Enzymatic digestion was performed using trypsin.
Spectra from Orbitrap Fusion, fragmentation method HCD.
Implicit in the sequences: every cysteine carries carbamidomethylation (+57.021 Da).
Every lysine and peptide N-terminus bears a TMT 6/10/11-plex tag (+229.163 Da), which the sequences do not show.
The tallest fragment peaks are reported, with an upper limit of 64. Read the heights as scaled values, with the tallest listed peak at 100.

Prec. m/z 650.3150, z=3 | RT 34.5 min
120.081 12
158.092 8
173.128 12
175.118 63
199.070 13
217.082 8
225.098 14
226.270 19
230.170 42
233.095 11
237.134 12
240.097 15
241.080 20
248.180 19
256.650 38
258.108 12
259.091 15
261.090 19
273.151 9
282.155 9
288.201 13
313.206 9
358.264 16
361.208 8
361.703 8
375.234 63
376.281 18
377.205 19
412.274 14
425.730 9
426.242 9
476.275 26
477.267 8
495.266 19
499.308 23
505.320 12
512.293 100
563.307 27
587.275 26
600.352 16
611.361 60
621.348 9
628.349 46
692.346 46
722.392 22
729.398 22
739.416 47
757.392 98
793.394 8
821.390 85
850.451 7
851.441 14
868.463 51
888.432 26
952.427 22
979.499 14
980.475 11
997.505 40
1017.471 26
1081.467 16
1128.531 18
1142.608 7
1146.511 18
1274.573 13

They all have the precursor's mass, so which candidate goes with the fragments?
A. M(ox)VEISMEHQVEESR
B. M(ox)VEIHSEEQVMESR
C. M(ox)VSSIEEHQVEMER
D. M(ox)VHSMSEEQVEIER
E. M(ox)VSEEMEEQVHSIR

Choose E, M(ox)VSEEMEEQVHSIR. b and y ions with a match: 3 for A, 3 for B, 4 for C, 3 for D and 17 for E.

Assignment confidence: secure
Fragment matches:
y1-NH3: 158.092
y1: 175.118
int. SE-H2O: 199.070
int. SE: 217.082
int. HS: 225.098
intact tag: 230.170
int. EM-CO: 233.095
int. VH: 237.134
int. EQ-H2O: 240.097
int. EE-H2O: 241.080
y4++: 256.650
int. EQ: 258.108
int. EE: 259.091
int. EM: 261.090
y2: 288.201
y6-H2O++: 361.208
y6-NH3++: 361.703
y3: 375.234
b1: 377.205
b2-CH4SO: 412.274
y7-H2O++: 425.730
b2: 476.275
y4-NH3: 495.266
b3-CH4SO: 499.308
y4: 512.293
b3: 563.307
y5: 611.361
b4-CH4SO: 628.349
b4: 692.346
y6-NH3: 722.392
y6: 739.416
b5-CH4SO: 757.392
a5: 793.394
b5: 821.390
y7-H2O: 850.451
y7-NH3: 851.441
y7: 868.463
b6-CH4SO: 888.432
b6: 952.427
y8-H2O: 979.499
y8-NH3: 980.475
y8: 997.505
b7-CH4SO: 1017.471
b7: 1081.467
y9: 1128.531
b8-CH4SO: 1146.511
b9-CH4SO: 1274.573